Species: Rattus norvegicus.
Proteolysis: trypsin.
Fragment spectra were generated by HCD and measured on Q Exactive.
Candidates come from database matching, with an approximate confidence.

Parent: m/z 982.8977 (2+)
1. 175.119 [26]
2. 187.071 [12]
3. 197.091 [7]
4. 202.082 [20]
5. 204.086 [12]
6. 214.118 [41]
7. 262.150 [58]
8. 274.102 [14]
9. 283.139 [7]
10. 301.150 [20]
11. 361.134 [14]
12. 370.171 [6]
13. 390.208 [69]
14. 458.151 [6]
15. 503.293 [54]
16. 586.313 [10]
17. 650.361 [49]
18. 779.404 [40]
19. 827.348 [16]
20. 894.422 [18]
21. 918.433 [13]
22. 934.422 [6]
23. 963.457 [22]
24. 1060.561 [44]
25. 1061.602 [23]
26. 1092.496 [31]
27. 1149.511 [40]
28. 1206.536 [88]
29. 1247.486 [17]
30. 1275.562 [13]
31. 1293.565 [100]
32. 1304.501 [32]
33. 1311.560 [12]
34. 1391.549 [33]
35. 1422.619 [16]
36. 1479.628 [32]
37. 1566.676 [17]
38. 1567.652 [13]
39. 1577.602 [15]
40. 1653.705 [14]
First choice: VNSSGESGGES[+79.9663]DEFLQSR
Assignment confidence: 0.99
Modified residues: phosphorylation on S11 | Molecular formula: C75H118N23O37P | Precursor mass error: +0.6 ppm | Bonds covered: 13 of 17 | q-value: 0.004 | Precursor neutral mass: 1963.781 Da | Residues whose order the peaks leave open: V1-N2, G5-E6, G9-S11
Fragment ions:
y1	175.119
internal GE	187.071
b2-NH3	197.091
internal NS	202.082
b2	214.118
y2	262.150
internal SGE	274.102
b3-H2O	283.139
b3	301.150
internal SSGE	361.134
b4-H2O	370.171
y3	390.208
y4	503.293
y5	650.361
y6	779.404
y16-H3PO4++	827.348
y7	894.422
y8-H3PO4	963.457
y9-H3PO4	1092.496
y10-H3PO4	1149.511
y11-H3PO4	1206.536
y10	1247.486
y12-H3PO4	1293.565
y11	1304.501
y12	1391.549
y13-H3PO4	1422.619
y14-H3PO4	1479.628
y15-H3PO4	1566.676
y14	1577.602
y16-H3PO4	1653.705